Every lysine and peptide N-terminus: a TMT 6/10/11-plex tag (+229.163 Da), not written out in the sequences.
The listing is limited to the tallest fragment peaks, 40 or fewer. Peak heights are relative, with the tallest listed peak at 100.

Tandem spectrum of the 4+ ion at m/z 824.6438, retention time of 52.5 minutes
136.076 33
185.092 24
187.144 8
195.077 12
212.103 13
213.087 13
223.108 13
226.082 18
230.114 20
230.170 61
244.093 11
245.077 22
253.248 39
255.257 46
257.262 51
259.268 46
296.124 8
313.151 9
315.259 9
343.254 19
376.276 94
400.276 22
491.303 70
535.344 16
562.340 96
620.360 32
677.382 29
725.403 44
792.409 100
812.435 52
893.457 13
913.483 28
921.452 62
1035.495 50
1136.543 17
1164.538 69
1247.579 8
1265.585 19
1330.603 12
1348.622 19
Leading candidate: LGYGGDENETTQTTIDESNQTSYADK (confidence 99%)
Molecular formula: C132[13C]8H217N33[15N]2O56 | Calculated monoisotopic mass: 3294.5417 Da | Error: +1.3 ppm | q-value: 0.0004 | Observed mass: 3294.546 Da
Ions assigned: 136.076 imm Y | 212.103 internal TQ-H2O | 226.082 internal EN-H2O | 230.114 internal TQ | 230.170 whole tag | 244.093 internal EN | 245.077 internal DE | 315.259 a1 | 343.254 b1 | 376.276 y1 | 400.276 b2 | 491.303 y2 | 535.344 a3 | 562.340 y3 | 620.360 b4 | 677.382 b5 | 725.403 y4 | 792.409 b6 | 812.435 y5 | 893.457 a7 | 913.483 y6 | 921.452 b7 | 1035.495 b8 | 1136.543 a9 | 1164.538 b9 | 1247.579 b10-H2O | 1265.585 b10 | 1348.622 b11-H2O

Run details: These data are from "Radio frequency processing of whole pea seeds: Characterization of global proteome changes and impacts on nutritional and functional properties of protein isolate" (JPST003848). The sample was sourced from Lathyrus oleraceus subsp. oleraceus. The protease here was trypsin. Run on Q Exactive.